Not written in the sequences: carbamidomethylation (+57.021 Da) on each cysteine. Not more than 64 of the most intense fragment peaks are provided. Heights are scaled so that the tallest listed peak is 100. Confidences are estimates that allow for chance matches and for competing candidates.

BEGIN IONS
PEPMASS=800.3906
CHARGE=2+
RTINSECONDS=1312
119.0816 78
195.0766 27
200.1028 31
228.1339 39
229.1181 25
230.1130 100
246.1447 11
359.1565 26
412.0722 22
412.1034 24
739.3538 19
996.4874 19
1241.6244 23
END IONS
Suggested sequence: TQEPTQQHFSVAQV
Assignment confidence: low, 60%
Other candidates: something unlisted (low, 40%)
Neutral mass: 1598.767 Da
Ion assignments:
- 230.1130: b2
- 228.1339: y2-H2O
- 200.1028: internal-AQ
- 359.1565: b3
- 229.1181: y2-NH3
- 1241.6244: y11
- 739.3538: internal-PTQQHF
- 246.1447: y2

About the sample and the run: Sample: Homo sapiens. Sample conditions: material: neutrophil extracellular trap proteins (nuclease-released); treatment: PMA (phorbol 12-myristate 13-acetate); dose: 50 nM; time: 4 h stimulation; medium: RPMI 1640 with 2% human AB serum. Digestion: trypsin. Analysis was carried out on Q Exactive.